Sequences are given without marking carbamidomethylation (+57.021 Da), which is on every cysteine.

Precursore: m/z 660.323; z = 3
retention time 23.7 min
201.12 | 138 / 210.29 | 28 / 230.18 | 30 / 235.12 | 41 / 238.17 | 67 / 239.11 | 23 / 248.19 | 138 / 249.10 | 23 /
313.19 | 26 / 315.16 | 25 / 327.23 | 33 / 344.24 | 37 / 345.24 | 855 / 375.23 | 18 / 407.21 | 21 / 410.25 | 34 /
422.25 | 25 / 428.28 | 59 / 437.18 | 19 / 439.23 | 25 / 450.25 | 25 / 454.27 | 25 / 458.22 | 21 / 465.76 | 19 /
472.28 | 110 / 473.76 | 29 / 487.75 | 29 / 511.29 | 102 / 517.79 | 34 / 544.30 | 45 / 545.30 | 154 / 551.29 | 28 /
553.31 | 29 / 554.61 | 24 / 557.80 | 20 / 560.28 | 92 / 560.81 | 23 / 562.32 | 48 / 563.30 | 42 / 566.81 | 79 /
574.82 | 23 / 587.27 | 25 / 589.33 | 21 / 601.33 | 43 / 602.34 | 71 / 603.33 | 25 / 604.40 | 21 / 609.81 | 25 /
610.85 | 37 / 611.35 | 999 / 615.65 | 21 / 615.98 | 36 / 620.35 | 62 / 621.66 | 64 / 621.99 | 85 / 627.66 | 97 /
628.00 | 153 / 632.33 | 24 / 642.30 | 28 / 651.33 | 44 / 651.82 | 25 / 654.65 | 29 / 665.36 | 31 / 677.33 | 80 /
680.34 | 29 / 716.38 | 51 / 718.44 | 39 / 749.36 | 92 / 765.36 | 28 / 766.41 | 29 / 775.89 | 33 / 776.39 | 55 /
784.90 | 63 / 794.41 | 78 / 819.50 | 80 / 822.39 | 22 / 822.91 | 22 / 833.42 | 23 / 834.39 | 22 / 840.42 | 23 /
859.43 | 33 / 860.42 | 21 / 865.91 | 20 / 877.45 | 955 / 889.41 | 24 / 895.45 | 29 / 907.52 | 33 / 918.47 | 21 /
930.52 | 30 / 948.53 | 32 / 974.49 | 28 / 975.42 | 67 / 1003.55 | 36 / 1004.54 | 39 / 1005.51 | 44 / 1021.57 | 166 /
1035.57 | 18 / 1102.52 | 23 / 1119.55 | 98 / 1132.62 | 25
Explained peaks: y2 at 238.17, b3 at 313.19, y3 at 375.23, y7 2+ at 410.25, a4 at 422.25, b4 at 450.25, y4-H2O at 454.27, y8-H2O 2+ at 465.76, y4 at 472.28, b5 at 551.29, y10-H2O 2+ at 557.80, y10 2+ at 566.81, y11-H3PO4 2+ at 601.33, y5 at 604.40, parent-H3PO4 3+ at 627.66, parent-H3PO4 3+ isotope at 628.00, parent-NH3 3+ at 654.65, b6 at 680.34, y13-H3PO4 2+ at 716.38, y6 at 718.44, b7-H3PO4 at 749.36, y13 2+ at 765.36, y14-H3PO4 2+ at 784.90, y7 at 819.50, b15-H3PO4 2+ at 822.39, b16-H3PO4 2+ at 865.91, y15-NH3 2+ at 889.41, y8-H2O at 930.52, y8 at 948.53, y9 at 1035.57, y10 at 1132.62
Candidate: ALQHTES[+79.9663]PSETNK[+4.0251]PHSK[+4.0251]
How sure: confident
Matched intensity: 19%
Cleavages seen: 13 of 16
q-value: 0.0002
Protein: E3 ubiquitin-protein ligase TRIP12 (TRIP12, Q14669)
Residues: 94-110
Taxon: Homo sapiens
Residues the ladder does not order: A1-Q3, S16-K17

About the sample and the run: Sample source (organism): Homo sapiens. Conditions of this sample: strain: Jurkat (CD22BBz CAR clone) co-incubated with NALM6; material: cells; time: 15 min co-incubation; extract: phosphopeptides (TiO2 and Fe-NTA enrichment); fraction: high pH fraction 11. The sample was digested using trypsin. Note that the data were acquired on Q Exactive HF-X with HCD fragmentation.